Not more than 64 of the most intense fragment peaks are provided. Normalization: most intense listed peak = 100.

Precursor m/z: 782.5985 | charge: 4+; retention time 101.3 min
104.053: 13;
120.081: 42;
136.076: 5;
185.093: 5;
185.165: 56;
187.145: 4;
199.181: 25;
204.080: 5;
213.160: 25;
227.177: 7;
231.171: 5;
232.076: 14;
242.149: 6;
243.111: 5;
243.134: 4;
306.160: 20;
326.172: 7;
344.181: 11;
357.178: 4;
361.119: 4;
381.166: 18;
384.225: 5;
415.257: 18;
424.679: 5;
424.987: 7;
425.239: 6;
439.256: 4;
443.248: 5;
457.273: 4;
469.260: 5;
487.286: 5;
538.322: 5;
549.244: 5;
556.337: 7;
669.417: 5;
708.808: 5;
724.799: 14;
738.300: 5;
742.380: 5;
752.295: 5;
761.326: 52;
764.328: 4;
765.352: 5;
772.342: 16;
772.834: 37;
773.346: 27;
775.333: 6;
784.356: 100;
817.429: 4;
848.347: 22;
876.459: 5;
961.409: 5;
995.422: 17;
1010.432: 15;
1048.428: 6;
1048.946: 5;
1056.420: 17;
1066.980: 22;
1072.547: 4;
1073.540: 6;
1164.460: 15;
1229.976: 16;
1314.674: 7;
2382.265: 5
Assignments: 104.053 [Imm-M], 120.081 [Imm-F], 136.076 [Imm-Y], 185.093 [int PS], 185.165 [a2], 199.181 [int LL-CO], 213.160 [b2], 227.177 [int LL], 243.134 [int IE], 306.160 [y2], 326.172 [int IET-H2O], 344.181 [int IET], 381.166 [y6^2], 415.257 [a4], 424.679 [y7^2], 425.239 [b4-H2O], 443.248 [b4], 538.322 [b5-H2O], 549.244 [y4], 556.337 [b5], 669.417 [b6], 761.326 [y6], 848.347 [y7], 995.422 [y8], 1056.420 [y18^2], 1164.460 [y20^2], 1229.976 [y21^2]
Suggested sequence: VIETLLMDTPSSYEAAMELFSPDQDMR with a calcium ion in place of two protons (+37.947 Da); the site is not settled
ID confidence: 40%
Other candidates: other, probability 60%

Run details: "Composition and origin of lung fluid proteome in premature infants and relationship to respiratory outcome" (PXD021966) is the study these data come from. Sample: Homo sapiens. Recorded for this sample: material: tracheal aspirate; clinical group: intubated premature infant with lung injury. Peptides were generated by digestion with trypsin. Recorded with HCD fragmentation (instrument: Q Exactive).